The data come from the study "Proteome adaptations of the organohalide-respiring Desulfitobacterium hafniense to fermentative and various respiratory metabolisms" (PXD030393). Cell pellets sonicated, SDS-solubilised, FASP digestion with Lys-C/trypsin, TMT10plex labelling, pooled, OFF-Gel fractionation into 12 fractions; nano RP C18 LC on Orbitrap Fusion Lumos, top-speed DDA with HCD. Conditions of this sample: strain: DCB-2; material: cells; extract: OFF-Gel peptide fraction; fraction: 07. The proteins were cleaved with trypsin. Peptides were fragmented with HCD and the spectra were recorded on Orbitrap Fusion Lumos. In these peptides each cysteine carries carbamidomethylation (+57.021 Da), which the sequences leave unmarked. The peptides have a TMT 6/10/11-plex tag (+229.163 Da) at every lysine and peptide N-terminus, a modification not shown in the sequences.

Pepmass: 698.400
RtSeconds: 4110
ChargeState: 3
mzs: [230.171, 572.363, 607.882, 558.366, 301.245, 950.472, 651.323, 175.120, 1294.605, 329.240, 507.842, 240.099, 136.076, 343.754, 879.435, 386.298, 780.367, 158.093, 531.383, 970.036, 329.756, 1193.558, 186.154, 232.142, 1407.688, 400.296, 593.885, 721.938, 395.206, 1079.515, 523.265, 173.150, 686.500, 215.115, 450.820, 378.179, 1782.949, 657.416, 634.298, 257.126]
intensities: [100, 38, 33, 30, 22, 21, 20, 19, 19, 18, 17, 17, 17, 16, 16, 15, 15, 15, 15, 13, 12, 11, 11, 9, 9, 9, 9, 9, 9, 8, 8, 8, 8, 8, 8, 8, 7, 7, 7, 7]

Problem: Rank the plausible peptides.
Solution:
  VKITNEAVEQQYGR (0.99)

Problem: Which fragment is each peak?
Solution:
230.171 cleaved tag
572.363 b6 2+
607.882 b7 2+
301.245 a1
950.472 y8
651.323 y5
175.120 y1
1294.605 y11
329.240 b1
507.842 b5 2+
136.076 imm Y
343.754 b2 2+
879.435 y7
780.367 y6
158.093 y1-NH3
1193.558 y10
232.142 y2
1407.688 y12
400.296 b3 2+
721.938 b9 2+
395.206 y3
1079.515 y9
523.265 y4
686.500 b2
215.115 y2-NH3
450.820 b4 2+
378.179 y3-NH3
657.416 b8 2+
634.298 y5-NH3
257.126 internal QQ

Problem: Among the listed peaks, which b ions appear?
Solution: b1, b2, b3, b4, b5, b6, b7, b8 and b9.